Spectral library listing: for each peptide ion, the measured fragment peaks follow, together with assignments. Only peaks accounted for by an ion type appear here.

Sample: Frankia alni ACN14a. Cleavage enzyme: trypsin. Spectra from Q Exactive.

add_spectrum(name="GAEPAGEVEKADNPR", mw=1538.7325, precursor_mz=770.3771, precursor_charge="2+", MZ=np.array([129.066, 141.102, 169.096, 175.118, 226.118, 227.101, 255.144, 258.109, 272.172, 327.166, 337.147, 355.161, 369.188, 386.215, 454.226, 501.238, 557.780, 572.280, 583.271, 593.296, 612.259, 632.811, 641.823, 683.334, 697.340, 700.372, 711.338, 761.365, 811.406, 829.417, 928.485, 1057.528, 1114.552, 1154.526, 1185.583, 1282.639]), h=np.array([137, 36, 44, 34, 37, 55, 11, 73, 82, 13, 12, 112, 13, 193, 34, 41, 104, 122, 11, 71, 16, 51, 1000, 11, 130, 117, 32, 39, 13, 187, 158, 62, 182, 38, 100, 239]), ann=["b2", "int. PA-CO", "int. PA", "y1", "int. PAG", "int. EP", "y2-NH3", "b3", "y2", "a4", "b4-H2O", "b4", "y3-NH3", "y3", "int. PAGEV", "y4", "y10++", "y5", "int. PAGEVE", "y11++", "b7", "y12-H2O++", "y12++", "a8", "y13-H2O++", "y6", "b8", "prec-H2O++", "y7-H2O", "y7", "y8", "y9", "y10", "b12", "y11", "y12"])
Chance of being right: 0.99

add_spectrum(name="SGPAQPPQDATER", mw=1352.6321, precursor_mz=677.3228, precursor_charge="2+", MZ=np.array([101.071, 169.097, 175.119, 242.113, 285.156, 295.137, 297.155, 313.150, 441.207, 457.219, 476.250, 816.381, 913.438]), h=np.array([32, 42, 151, 126, 57, 33, 210, 161, 105, 141, 46, 45, 1000]), ann=["imm(Q)", "int. PA", "y1", "b3", "a4", "b4-H2O", "int. PAQ", "b4", "b5", "y8++", "y4", "y7", "y8"])
Chance of being right: 0.99